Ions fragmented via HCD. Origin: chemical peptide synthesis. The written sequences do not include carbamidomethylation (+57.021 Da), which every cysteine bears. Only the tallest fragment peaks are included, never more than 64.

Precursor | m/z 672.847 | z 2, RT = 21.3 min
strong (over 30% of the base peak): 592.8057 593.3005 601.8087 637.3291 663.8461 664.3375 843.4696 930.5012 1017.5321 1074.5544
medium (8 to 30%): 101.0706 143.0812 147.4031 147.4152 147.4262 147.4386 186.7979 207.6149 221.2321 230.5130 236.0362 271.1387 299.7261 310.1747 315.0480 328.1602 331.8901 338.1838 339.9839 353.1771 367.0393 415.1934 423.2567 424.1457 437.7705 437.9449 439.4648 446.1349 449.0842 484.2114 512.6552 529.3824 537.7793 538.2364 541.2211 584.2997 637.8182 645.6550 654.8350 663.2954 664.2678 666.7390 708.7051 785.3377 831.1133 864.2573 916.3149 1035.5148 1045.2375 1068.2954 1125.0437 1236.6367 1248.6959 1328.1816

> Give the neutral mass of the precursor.
1343.679 Da, obtained as 2 × (m/z − 1.00728).

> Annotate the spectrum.
m/z 310.1747: y2 +YK
m/z 423.2567: y3 +L
m/z 843.4696: y7
m/z 930.5012: y8 +S
m/z 1017.5321: y9 +S
m/z 1074.5544: y10 +G
m/z 537.7793: y10 2+
m/z 601.8087: y11 2+ +Q
m/z 637.3291: y12 2+ +A
m/z 143.0812: b2 +AA
m/z 271.1387: b3 +Q
m/z 328.1602: b4 +G
m/z 415.1934: b5 +S
m/z 1035.5148: b11
m/z 592.8057: y11-H2O 2+
m/z 593.3005: y11-NH3 2+
m/z 484.2114: b6-H2O
m/z 663.8461: precursor-H2O 2+
m/z 664.3375: precursor-NH3 2+
m/z 101.0706: Imm-Q

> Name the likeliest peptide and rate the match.
1. AAQGSSPSHVLYK - 0.99

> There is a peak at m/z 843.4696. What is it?
m/z 843.4696, ion y7, the last 7 residues (PSHVLYK), charge 1+.